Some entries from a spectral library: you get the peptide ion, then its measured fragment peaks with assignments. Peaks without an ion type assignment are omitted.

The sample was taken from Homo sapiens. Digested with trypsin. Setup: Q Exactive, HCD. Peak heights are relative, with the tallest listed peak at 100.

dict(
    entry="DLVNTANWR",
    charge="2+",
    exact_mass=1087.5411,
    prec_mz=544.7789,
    productMz=np.array([86.097, 87.056, 88.039, 158.092, 159.091, 173.092, 175.119, 198.087, 201.123, 214.118, 216.098, 229.118, 315.166, 328.186, 344.170, 361.198, 372.183, 458.217, 475.240, 647.325, 743.356, 744.342, 761.367, 843.409, 860.436]),
    i=np.array([33, 4, 5, 3, 6, 2, 15, 2, 100, 6, 5, 50, 2, 3, 3, 4, 2, 5, 8, 21, 7, 15, 56, 6, 26]),
    ion=["Imm-L/I", "Imm-N", "a1", "y1-NH3", "Imm-W", "internal-TA", "y1", "internal-NT-H2O", "a2", "internal-VN", "internal-NT", "b2", "internal-VNT", "b3", "y2-NH3", "y2", "y6-H2O++", "y3-NH3", "y3", "y5", "y6-H2O", "y6-NH3", "y6", "y7-NH3", "y7"]
)
Match confidence: almost certain, 99%